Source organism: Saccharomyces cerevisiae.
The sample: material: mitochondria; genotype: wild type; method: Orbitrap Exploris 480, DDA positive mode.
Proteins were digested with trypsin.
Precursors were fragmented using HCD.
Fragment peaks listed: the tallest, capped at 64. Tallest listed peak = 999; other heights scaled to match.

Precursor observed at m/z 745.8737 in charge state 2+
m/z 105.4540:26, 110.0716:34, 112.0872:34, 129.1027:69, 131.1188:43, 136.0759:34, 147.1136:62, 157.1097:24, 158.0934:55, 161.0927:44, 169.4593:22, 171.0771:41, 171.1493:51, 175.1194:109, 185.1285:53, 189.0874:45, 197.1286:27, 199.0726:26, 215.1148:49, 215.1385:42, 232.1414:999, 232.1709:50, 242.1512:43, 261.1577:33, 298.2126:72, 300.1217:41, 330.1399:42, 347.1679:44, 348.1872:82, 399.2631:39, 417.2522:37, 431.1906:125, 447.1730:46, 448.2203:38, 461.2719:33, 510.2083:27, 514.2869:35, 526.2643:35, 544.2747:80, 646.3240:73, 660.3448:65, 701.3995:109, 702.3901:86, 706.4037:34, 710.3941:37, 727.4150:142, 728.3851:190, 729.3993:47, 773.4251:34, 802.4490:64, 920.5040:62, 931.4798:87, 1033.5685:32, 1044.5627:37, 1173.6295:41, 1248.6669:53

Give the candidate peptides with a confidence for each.
1. TSEEIENNLLSNK: almost certain, 99%

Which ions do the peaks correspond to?
931.4798 [y8]; 348.1872 [y3]; 129.1027 [y1-18]; 802.4490 [y7]; 147.1136 [y1]; 447.1730 [b4]; 189.0874 [b2]; 161.0927 [a2]; 171.0771 [b2-18]; 1173.6295 [y10]; 300.1217 [b3-18]; 1044.5627 [y9]; 261.1577 [y2]; 461.2719 [y4]